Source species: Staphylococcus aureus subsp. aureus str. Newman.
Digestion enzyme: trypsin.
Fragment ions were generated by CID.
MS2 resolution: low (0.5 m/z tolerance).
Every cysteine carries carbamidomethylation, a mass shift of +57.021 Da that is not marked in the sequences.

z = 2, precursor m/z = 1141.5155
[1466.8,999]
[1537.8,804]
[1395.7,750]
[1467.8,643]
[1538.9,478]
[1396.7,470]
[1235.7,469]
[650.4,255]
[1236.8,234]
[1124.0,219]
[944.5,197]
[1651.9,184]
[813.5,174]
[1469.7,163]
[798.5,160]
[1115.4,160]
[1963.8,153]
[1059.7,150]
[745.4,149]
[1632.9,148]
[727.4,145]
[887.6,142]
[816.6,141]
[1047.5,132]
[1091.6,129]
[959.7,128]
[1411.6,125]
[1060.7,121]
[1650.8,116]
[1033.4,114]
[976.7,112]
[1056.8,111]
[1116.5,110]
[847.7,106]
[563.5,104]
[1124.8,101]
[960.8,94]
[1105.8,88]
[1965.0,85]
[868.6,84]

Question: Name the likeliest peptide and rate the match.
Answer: VASMDQLAACSGFMYSMITAK
Conf.: 99%

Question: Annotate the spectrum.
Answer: 563.5: y5, 650.4: y6, 727.4: b7-H2O, 745.4: b7, 798.5: b8-H2O, 813.5: y7, 816.6: b8, 887.6: b9, 944.5: y8, 1047.5: b10, 1056.8: y19++, 1091.6: y9, 1235.7: y11, 1236.8: y11 iso1, 1395.7: y12, 1396.7: y12 iso1, 1466.8: y13, 1467.8: y13 iso1, 1469.7: b14, 1537.8: y14, 1538.9: y14 iso1, 1632.9: b15 or y15-H2O, 1650.8: y15

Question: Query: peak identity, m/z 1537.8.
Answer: m/z 1537.8 is due to y14, that is, the last 14 residues (AACSGFMYSMITAK), charge 1+.

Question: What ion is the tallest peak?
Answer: Peak m/z 1466.8 -> y13: the last 13 residues (ACSGFMYSMITAK), charge 1+.